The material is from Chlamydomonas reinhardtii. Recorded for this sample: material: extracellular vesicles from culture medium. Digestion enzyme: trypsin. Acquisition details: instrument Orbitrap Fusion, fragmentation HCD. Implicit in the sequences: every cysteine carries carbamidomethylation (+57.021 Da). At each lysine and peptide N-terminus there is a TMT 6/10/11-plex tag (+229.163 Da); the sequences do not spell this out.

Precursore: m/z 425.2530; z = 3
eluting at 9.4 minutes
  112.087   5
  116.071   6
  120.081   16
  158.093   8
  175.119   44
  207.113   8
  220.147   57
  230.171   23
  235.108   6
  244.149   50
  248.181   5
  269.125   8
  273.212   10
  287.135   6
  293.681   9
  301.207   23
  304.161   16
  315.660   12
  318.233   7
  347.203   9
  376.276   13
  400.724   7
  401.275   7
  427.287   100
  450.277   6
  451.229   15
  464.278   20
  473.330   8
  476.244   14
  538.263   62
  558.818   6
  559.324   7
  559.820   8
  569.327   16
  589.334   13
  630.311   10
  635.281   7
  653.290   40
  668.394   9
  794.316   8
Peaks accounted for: y1 (175.119) | whole tag (230.171) | b6²⁺ (464.278) | b3-NH3 (569.327) | y4 (476.244) | y5 (589.334) | b4-NH3 (668.394) | b3²⁺ (293.681) | y3 (347.203) | y1-NH3 (158.093) | immonium R-NH3 (112.087)
Ranking:
1) RAEVLEATR (0.99)
PTMs: only the fixed ones; Calculated mass: 1272.7353 Da; Share of listed intensity explained: 24%; Bonds covered: 5 of 8; Protein: Kinesin-like protein KIN-8B (CHLRE_13g602400v5, A0A2K3D1C7); Organism: Chlamydomonas reinhardtii; Order not shown by the fragments: R1-E3, A7-T8